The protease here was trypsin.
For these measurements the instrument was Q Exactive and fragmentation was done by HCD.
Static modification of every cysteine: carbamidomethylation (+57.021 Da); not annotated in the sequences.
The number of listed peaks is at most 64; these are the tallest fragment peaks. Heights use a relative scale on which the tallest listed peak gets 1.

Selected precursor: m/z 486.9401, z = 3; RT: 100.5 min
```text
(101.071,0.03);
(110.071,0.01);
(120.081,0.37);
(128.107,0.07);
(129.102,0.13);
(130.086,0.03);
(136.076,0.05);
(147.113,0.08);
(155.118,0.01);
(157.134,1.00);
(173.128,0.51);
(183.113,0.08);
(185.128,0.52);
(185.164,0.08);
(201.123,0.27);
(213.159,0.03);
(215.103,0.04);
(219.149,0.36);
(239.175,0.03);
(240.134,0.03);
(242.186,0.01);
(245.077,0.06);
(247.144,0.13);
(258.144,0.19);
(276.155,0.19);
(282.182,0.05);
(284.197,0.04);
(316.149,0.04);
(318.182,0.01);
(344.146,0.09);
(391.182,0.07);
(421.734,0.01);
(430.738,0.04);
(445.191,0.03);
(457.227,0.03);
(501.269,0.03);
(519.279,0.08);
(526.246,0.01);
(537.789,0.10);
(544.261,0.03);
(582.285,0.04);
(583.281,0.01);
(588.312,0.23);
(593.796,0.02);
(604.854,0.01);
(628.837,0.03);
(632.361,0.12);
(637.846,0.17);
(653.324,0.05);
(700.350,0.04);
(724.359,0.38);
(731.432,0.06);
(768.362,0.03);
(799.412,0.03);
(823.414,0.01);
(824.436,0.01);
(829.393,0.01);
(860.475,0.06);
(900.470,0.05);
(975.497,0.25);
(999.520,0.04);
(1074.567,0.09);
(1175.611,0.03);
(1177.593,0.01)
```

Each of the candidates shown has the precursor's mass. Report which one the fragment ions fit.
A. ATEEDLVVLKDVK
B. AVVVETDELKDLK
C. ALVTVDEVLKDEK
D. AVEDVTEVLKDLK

Answer: C, ALVTVDEVLKDEK. Matching the b and y ions to the spectrum gives 1 for A, 3 for B, 16 for C and 1 for D.

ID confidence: confident, 99%
Identified fragments: y1-H2O = 129.10; y1-NH3 = 130.09; y1 = 147.11; a2 = 157.13; VT-CO internal = 173.13; VT-H2O internal = 183.11; b2 = 185.13; LV-CO internal = 185.16; VT internal = 201.12; LV internal = 213.16; VD internal = 215.10; LK internal = 242.19; DE internal = 245.08; y2-H2O = 258.14; y2 = 276.16; b3 = 284.20; TVD internal = 316.15; VDE internal = 344.15; y3 = 391.18; y7-H2O++ = 421.73; y7++ = 430.74; TVDE internal = 445.19; DEVL internal = 457.23; y4-H2O = 501.27; y4 = 519.28; y9++ = 537.79; y10++ = 588.31; y11-H2O++ = 628.84; y5 = 632.36; y11++ = 637.85; y6 = 731.43; y7 = 860.48; y8 = 975.50; y9 = 1074.57; y10 = 1175.61